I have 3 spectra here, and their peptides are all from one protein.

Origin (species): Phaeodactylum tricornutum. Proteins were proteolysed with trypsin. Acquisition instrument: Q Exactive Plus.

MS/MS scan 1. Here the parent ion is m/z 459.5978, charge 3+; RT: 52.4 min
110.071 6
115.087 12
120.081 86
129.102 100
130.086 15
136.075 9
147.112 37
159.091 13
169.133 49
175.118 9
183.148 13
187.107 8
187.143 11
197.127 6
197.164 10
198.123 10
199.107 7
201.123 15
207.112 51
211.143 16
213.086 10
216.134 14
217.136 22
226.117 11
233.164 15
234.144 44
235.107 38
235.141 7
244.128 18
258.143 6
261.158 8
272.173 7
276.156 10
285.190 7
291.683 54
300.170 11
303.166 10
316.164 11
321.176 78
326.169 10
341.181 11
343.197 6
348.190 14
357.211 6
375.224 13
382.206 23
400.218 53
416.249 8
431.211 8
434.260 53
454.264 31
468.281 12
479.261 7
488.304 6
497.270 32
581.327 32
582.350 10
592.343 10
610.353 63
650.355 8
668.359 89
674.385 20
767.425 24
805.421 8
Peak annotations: 147.112: y1 +K, 234.144: y2 +S, 321.176: y3 +S, 434.260: y4 +L, 581.327: y5 +F, 668.359: y6 +S, 767.425: y7 +V, 285.190: b3 +GVK, 400.218: b4 +D, 497.270: b5 +P, 610.353: b6 +L, 130.086: y1-NH3, 216.134: y2-H2O, 303.166: y3-H2O, 416.249: y4-H2O, 326.169: y6-NH3^2, 382.206: b4-H2O, 479.261: b5-H2O, 592.343: b6-H2O, 129.102: a2, 183.148: int PL-CO, 187.107: int VS, 201.123: int LS, 207.112: int SF-CO, 211.143: int PL, 213.086: int DP, 233.164: int FL-CO, 235.107: int SF, 244.128: int KD, 261.158: int FL, 341.181: int KDP, 343.197: int VKD, 348.190: int SFL, 454.264: int KDPL, 120.081: F immonium
Proposed peptides:
* GVKDPLVSFLSSK, probability 0.99

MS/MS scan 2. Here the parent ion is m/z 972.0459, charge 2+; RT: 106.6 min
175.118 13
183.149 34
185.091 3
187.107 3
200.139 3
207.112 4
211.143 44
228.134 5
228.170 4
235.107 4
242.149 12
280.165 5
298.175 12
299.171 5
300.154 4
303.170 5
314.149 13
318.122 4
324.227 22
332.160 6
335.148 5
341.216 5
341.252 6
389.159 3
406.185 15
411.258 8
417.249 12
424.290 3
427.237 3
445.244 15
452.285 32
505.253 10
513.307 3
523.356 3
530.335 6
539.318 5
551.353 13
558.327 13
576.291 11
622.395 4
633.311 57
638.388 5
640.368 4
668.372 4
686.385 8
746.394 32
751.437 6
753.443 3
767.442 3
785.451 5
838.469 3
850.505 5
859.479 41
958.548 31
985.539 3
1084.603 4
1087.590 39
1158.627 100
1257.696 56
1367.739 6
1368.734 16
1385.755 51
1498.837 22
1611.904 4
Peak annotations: 175.118: y1 +R, 335.148: y2 +C(+57.02), 406.185: y3 +A, 505.253: y4 +V, 576.291: y5 +A, 633.311: y6 +G, 746.394: y7 +I, 859.479: y8 +L, 958.548: y9 +V, 1087.590: y10 +E, 1158.627: y11 +A, 1257.696: y12 +V, 1385.755: y13 +Q, 1498.837: y14 +L, 235.107: b2 +FS, 332.160: b3 +P, 445.244: b4 +L, 558.327: b5 +L, 686.385: b6 +Q, 785.451: b7 +V, 985.539: b9 +AE, 1084.603: b10 +V, 318.122: y2-NH3, 389.159: y3-NH3, 1367.739: y13-H2O, 1368.734: y13-NH3, 314.149: b3-H2O, 427.237: b4-H2O, 668.372: b6-H2O, 767.442: b7-H2O, 207.112: a2, 417.249: a4, 530.335: a5, 183.149: int PL-CO, 185.091: int SP, 200.139: int QV-CO, 211.143: int PL, 228.134: int QV, 242.149: int LQ, 280.165: int SPL-H2O, 298.175: int SPL, 299.171: int QVA, 300.154: int VAE, 324.227: int PLL, 341.216: int LQV, 411.258: int SPLL, 452.285: int PLLQ, 551.353: int PLLQV, 622.395: int PLLQVA
Proposed peptides:
* FSPLLQVAEVLIGAVAC(+57.02)R, probability 0.99

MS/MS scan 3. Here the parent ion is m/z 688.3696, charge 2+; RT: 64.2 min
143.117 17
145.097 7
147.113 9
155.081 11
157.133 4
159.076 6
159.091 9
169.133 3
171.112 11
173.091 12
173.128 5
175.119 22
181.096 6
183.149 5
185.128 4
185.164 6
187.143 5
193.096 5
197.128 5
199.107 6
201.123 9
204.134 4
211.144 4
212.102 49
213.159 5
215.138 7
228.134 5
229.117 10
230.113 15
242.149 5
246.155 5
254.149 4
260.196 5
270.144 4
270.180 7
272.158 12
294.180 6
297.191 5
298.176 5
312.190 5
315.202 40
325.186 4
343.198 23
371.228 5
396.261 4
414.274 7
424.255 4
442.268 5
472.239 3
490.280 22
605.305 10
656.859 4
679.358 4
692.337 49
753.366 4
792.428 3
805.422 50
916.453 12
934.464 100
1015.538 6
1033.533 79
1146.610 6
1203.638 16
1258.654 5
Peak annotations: 175.119: y1 +R, 246.155: y2 +A, 490.280: y4 +ML, 605.305: y5 +D, 692.337: y6 +S, 805.422: y7 +I, 934.464: y8 +E, 1033.533: y9 +V, 1146.610: y10 +L, 1203.638: y11 +G, 173.091: b2 +AT, 230.113: b3 +G, 343.198: b4 +L, 442.268: b5 +V, 916.453: y8-H2O, 155.081: b2-H2O, 212.102: b3-H2O, 325.186: b4-H2O, 424.255: b5-H2O, 145.097: a2, 315.202: a4, 679.358: parent-H2O^2, 143.117: int GL-CO, 157.133: int LA-CO, 159.076: int TG, 171.112: int GL, 173.128: int IS-CO, 185.128: int LA, 185.164: int LV-CO, 201.123: int IS, 213.159: int LV, 229.117: int VE, 254.149: int TGL-H2O, 270.180: int GLV, 272.158: int TGL, 371.228: int TGLV
Proposed peptides:
* ATGLVEISDMLAR, probability 0.99

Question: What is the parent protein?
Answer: Acyltransferase 3 domain-containing protein (PTTT1_LOCUS52966, A0A8J9TNS5).

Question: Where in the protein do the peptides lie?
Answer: FSPLLQVAEVLIGAVACR (105-122), ATGLVEISDMLAR (156-168), GVKDPLVSFLSSK (190-202).

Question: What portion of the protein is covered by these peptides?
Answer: In residues: 44 of 284, or 15%.